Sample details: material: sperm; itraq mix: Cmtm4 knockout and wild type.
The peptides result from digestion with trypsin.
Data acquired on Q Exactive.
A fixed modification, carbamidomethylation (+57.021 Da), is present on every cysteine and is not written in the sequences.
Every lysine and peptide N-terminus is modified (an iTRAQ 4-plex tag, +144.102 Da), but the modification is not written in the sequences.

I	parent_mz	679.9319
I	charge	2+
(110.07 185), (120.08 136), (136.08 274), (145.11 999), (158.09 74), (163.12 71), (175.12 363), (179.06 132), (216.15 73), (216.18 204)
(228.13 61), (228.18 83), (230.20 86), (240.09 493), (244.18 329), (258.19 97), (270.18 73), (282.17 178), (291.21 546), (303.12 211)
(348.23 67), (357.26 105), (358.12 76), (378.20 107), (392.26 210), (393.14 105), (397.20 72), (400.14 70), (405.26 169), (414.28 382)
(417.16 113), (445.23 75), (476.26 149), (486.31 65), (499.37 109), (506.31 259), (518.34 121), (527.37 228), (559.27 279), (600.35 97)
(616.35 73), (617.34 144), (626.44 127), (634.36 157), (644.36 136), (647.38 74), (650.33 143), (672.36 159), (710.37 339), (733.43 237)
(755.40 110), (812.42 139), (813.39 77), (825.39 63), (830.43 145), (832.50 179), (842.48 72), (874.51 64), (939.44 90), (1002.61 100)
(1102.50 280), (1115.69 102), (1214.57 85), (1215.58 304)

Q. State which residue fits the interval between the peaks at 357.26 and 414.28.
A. Between the peaks lies a gap of 57.02, matching glycine (G), for which the residue mass is 57.02.

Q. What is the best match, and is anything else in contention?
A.
1) VLGIVVQNTK, probability 0.99

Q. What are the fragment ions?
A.
y1 291.21
y2 392.26
y3 506.31
y4 634.36
y5 733.43
y6 832.50
y8 1002.61
y9 1115.69
b1 244.18
b2 357.26
b3 414.28
b4 527.37
b5 626.44
y4-H2O 616.35
y4-NH3 617.34
a1 216.18
a4 499.37
int. GIV 270.18
intact tag 145.11